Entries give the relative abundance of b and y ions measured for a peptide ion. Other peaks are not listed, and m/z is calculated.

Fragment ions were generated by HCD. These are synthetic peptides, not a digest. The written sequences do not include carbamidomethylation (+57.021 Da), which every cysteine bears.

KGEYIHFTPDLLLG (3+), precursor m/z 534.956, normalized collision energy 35
189.123 = 0.46 y2
315.166 = 0.01 b3
364.690 = 0.03 b6++
438.224 = 0.04 b7++
478.230 = 0.01 b4
488.748 = 0.25 b8++
537.274 = 0.01 b9++
591.314 = 0.04 b5
594.788 = 1.00 b10++
651.330 = 0.47 b11++
707.872 = 0.07 b12++
728.373 = 0.05 b6
875.441 = 0.04 b7
976.489 = 0.11 b8
1188.568 = 0.04 b10

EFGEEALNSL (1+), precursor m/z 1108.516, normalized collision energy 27
219.134 = 0.05 y2
277.118 = 0.07 b2
333.177 = 0.11 y3
334.140 = 0.18 b3
446.261 = 0.10 y4
463.182 = 0.44 b4
517.298 = 0.11 y5
592.225 = 0.29 b5
646.341 = 0.07 y6
663.262 = 1.00 b6
775.383 = 0.07 y7
776.346 = 0.89 b7
832.405 = 0.06 y8
890.389 = 0.28 b8
977.421 = 0.28 b9

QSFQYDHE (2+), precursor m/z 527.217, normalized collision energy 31
148.060 = 0.58 y1
216.098 = 0.20 b2
285.119 = 0.58 y2
346.138 = 0.13 y5++
363.166 = 0.27 b3
400.146 = 0.48 y3
419.672 = 0.15 y6++
453.691 = 0.19 b7++
563.210 = 1.00 y4
691.268 = 0.32 y5
838.337 = 0.39 y6
925.369 = 0.18 y7

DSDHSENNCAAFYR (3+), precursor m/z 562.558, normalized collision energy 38
175.119 = 0.29 y1
203.066 = 0.04 b2
338.182 = 0.23 y2
393.138 = 0.03 b7++
450.160 = 0.06 b8++
455.152 = 0.13 b4
485.251 = 0.44 y3
530.175 = 0.03 b9++
542.184 = 0.12 b5
556.288 = 1.00 y4
627.325 = 0.61 y5
671.227 = 0.12 b6
785.270 = 0.17 b7
787.356 = 0.11 y6
899.313 = 0.10 b8

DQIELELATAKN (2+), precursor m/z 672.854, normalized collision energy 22
133.061 = 0.25 y1
244.093 = 1.00 b2
261.156 = 0.15 y2
332.193 = 0.16 y3
357.177 = 0.38 b3
433.241 = 0.29 y4
486.219 = 0.26 b4
504.278 = 0.21 y5
551.311 = 0.09 y10++
599.304 = 0.16 b5
606.827 = 0.18 b11++
615.340 = 0.02 y11++
617.362 = 0.18 y6
728.346 = 0.14 b6
746.404 = 0.28 y7
841.430 = 0.14 b7
859.488 = 0.32 y8
912.467 = 0.16 b8
988.531 = 0.58 y9
1013.515 = 0.08 b9
1084.552 = 0.09 b10
1101.615 = 0.42 y10
1212.647 = 0.02 b11

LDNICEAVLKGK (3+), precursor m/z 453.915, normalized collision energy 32
147.113 = 0.12 y1
204.134 = 0.54 y2
223.160 = 0.02 y4++
229.118 = 0.43 b2
272.694 = 0.02 y5++
308.213 = 0.02 y6++
332.229 = 0.56 y3
343.161 = 0.48 b3
445.313 = 0.68 y4
452.750 = 0.36 y8++
456.245 = 0.11 b4
509.292 = 0.18 y9++
544.382 = 0.42 y5
566.313 = 0.15 y10++
615.419 = 0.56 y6
616.276 = 0.02 b5
623.827 = 0.22 y11++
744.461 = 0.47 y7
745.319 = 0.03 b6
904.492 = 1.00 y8
1017.576 = 0.10 y9

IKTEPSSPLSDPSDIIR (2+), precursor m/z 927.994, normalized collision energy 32
175.119 = 0.09 y1
242.186 = 0.17 b2
288.203 = 0.02 y2
343.234 = 0.08 b3
401.287 = 0.15 y3
472.277 = 0.11 b4
516.314 = 0.01 y4
556.801 = 0.04 y10++
600.317 = 0.01 y11++
656.361 = 0.02 b6
692.359 = 0.13 y13++
700.399 = 1.00 y6
743.393 = 0.04 b7
815.426 = 0.04 y7
871.452 = 0.08 y16++
902.458 = 0.09 y8
1015.542 = 0.03 y9
1112.595 = 0.28 y10
1155.589 = 0.10 b11
1199.627 = 0.07 y11
1286.659 = 0.06 y12
1383.711 = 0.51 y13
1454.701 = 0.01 b14
1512.754 = 0.04 y14
1613.802 = 0.12 y15

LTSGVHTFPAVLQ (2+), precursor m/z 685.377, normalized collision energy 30
147.076 = 1.00 y1
215.139 = 0.08 b2
260.160 = 0.82 y2
359.229 = 0.03 y3
470.748 = 0.02 b9++
506.267 = 0.11 b10++
527.319 = 0.07 y5
555.801 = 0.04 b11++
595.320 = 0.10 b6
696.367 = 0.14 b7
843.436 = 0.38 b8
912.494 = 0.02 y8
940.489 = 0.04 b9
1011.526 = 0.43 b10
1110.594 = 0.73 b11
1223.678 = 0.25 b12

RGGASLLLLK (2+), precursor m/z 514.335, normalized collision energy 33
147.113 = 0.55 y1
260.197 = 0.39 y2
271.656 = 0.02 b6++
328.198 = 0.12 b7++
373.281 = 0.10 y3
384.740 = 0.04 b8++
429.220 = 0.04 b5
486.365 = 0.02 y4
542.305 = 0.49 b6
655.389 = 1.00 b7
686.481 = 0.03 y6
768.473 = 0.98 b8
881.557 = 0.31 b9

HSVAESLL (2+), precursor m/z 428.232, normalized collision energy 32
132.102 = 1.00 y1
225.098 = 0.65 b2
245.186 = 0.12 y2
262.627 = 0.02 b5++
324.167 = 0.40 b3
395.204 = 0.51 b4
524.246 = 0.54 b5
611.278 = 0.71 b6
724.362 = 0.09 b7

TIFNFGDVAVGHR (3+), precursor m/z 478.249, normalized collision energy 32
175.119 = 0.24 y1
185.103 = 0.02 y3++
215.139 = 0.41 b2
234.638 = 0.06 y4++
270.156 = 0.05 y5++
312.178 = 0.09 y2
319.690 = 0.04 y6++
362.207 = 0.02 b3
369.199 = 0.81 y3
377.204 = 0.01 y7++
405.714 = 0.08 y8++
468.268 = 0.61 y4
476.250 = 0.04 b4
479.249 = 0.20 y9++
536.270 = 0.11 y10++
539.305 = 1.00 y5
609.804 = 0.14 y11++
623.319 = 0.03 b5
638.373 = 0.50 y6
753.400 = 0.29 y7
795.367 = 0.05 b7
810.422 = 0.91 y8
957.490 = 0.64 y9
1071.533 = 0.08 y10

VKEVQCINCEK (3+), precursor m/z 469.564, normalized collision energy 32
147.113 = 0.07 y1
228.171 = 0.10 b2
276.155 = 0.10 y2
292.674 = 0.07 b5++
357.213 = 0.16 b3
372.689 = 0.05 b6++
412.175 = 0.02 y6++
436.186 = 0.30 y3
456.282 = 0.09 b4
550.229 = 1.00 y4
584.340 = 0.12 b5
654.308 = 0.16 y10++
663.313 = 0.35 y5
744.371 = 0.14 b6
823.344 = 0.28 y6
951.402 = 0.02 y7
1050.471 = 0.03 y8
1179.513 = 0.02 y9